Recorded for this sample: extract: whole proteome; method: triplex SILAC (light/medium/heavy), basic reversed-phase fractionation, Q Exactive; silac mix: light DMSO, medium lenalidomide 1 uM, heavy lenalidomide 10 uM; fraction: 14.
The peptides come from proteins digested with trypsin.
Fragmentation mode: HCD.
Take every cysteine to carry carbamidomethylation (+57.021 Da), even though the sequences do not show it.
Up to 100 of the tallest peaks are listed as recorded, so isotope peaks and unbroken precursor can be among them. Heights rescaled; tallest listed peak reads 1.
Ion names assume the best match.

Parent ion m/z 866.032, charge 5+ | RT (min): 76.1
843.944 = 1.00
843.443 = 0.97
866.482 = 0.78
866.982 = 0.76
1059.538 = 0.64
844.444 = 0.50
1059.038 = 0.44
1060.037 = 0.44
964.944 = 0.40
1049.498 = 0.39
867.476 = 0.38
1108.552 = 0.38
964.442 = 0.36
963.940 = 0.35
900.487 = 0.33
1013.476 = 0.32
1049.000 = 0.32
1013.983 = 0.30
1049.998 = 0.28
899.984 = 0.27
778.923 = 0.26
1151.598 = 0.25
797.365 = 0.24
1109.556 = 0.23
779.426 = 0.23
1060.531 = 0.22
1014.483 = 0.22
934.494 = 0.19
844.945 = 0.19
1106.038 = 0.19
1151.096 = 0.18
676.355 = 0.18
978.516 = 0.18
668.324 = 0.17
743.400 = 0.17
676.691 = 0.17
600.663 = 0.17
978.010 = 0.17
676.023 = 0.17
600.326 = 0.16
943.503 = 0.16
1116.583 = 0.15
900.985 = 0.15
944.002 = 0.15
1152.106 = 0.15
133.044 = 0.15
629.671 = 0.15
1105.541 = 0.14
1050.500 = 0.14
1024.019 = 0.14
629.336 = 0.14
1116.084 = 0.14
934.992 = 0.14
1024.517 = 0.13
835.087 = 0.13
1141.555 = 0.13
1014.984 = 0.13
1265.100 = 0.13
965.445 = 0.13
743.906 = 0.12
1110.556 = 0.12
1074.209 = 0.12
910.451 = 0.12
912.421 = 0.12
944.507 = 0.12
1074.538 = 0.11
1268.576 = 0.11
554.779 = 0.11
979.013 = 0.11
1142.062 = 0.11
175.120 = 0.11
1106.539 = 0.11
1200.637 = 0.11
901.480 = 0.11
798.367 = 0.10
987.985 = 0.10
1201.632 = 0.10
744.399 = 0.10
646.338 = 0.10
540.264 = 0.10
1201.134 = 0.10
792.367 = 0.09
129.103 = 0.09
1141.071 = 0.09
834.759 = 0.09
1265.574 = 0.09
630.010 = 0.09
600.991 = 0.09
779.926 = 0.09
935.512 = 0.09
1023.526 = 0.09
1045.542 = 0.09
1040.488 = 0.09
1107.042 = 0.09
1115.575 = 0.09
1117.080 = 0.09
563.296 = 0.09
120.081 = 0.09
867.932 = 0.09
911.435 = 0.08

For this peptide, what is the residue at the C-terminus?
Arginine, written R.

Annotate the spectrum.
175.120 y1, 540.264 y4, 668.324 y5, 797.365 y6, 910.451 y7, 1108.552 y9, 554.779 y9^2, 1268.576 y10, 963.940 y16^2, 1013.476 y17^2, 1049.000 y18^2, 1105.541 y19^2, 1141.071 y20^2, 743.400 b14^2, 778.923 b15^2, 843.443 b16^2, 899.984 b17^2, 600.326 b17^3, 943.503 b18^2, 629.336 b18^3, 1023.526 b19^2, 1059.038 b20^2, 1115.575 b21^2, 1151.096 b22^2, 1200.637 b23^2, 1040.488 y18-17^2, 934.494 b18-18^2, 133.044 imm. C(cam), 600.663 b17^3 13C, 629.671 b18^3 13C, 630.010 b18^3 13C2, 743.906 b14^2 13C, 779.426 b15^2 13C, 779.926 b15^2 13C2, 798.367 y6 13C, 843.944 b16^2 13C, 844.444 b16^2 13C2, 844.945 b16^2 13C3, 900.487 b17^2 13C, 900.985 b17^2 13C2, 901.480 b17^2 13C3, 934.992 b18-18^2 13C, 944.002 b18^2 13C, 944.507 b18^2 13C2, 964.442 y16^2 13C, 964.944 y16^2 13C2, 965.445 y16^2 13C3, 1013.983 y17^2 13C, 1014.483 y17^2 13C2, 1014.984 y17^2 13C3, 1024.019 b19^2 13C, 1024.517 b19^2 13C2, 1049.498 y18^2 13C, 1049.998 y18^2 13C2, 1050.500 y18^2 13C3, 1059.538 b20^2 13C, 1060.037 b20^2 13C2, 1060.531 b20^2 13C3, 1106.038 y19^2 13C, 1106.539 y19^2 13C2, 1107.042 y19^2 13C3, 1109.556 y9 13C, 1110.556 y9 13C2, 1116.084 b21^2 13C, 1116.583 b21^2 13C2, 1117.080 b21^2 13C3, 1151.598 b22^2 13C, 1152.106 b22^2 13C2, 1201.134 b23^2 13C, 1201.632 b23^2 13C2

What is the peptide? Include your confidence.
NLIRDNRVVYGGGAAEISCALAVSQEADKCPTLEQYAMR - confident

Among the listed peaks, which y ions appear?
y1, y4, y5, y6, y7, y9, y10, y16, y17, y18, y19 and y20.

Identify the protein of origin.
T-complex protein 1 subunit epsilon (CCT5, P48643), residues 411 to 449.